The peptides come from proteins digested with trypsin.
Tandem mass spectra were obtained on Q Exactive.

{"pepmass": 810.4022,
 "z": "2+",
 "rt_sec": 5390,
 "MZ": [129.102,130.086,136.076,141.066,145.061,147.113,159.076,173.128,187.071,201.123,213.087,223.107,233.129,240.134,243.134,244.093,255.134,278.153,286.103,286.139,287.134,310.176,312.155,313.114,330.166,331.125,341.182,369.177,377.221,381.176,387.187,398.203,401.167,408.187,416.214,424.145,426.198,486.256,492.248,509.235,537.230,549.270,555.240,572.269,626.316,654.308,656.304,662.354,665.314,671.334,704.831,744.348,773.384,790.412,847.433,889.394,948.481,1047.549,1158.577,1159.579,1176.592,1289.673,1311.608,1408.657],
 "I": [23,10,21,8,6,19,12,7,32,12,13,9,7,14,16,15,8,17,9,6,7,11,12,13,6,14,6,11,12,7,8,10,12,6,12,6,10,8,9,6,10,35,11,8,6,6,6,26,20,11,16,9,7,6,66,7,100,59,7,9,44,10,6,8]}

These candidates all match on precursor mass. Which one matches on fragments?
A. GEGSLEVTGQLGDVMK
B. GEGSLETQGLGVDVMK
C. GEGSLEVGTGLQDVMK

(A)
Matches (b and y ions) = 15 for A, 10 for B and 12 for C.

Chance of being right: 0.99
Fragment ions: y1-H2O+ = 129.102; y1-NH3+ = 130.086; internal-GS = 145.061; y1+ = 147.113; a2+ = 159.076; internal-SL-CO = 173.128; b2+ = 187.071; internal-SL = 201.123; internal-LE = 243.134; b3+ = 244.093; y2+ = 278.153; internal-LGD = 286.139; internal-TGQ = 287.134; internal-SLE-H2O = 312.155; b4-H2O+ = 313.114; internal-SLE = 330.166; b4+ = 331.125; y3+ = 377.221; internal-EGSL = 387.187; b5-H2O+ = 426.198; y4+ = 492.248; y5+ = 549.270; b6-H2O+ = 555.240; b7-H2O+ = 654.308; y6+ = 662.354; y7-NH3+ = 773.384; y7+ = 790.412; y8+ = 847.433; y9+ = 948.481; y10+ = 1047.549; y11-H2O+ = 1158.577; y11-H2O+ 13C = 1159.579; y11+ = 1176.592; y12+ = 1289.673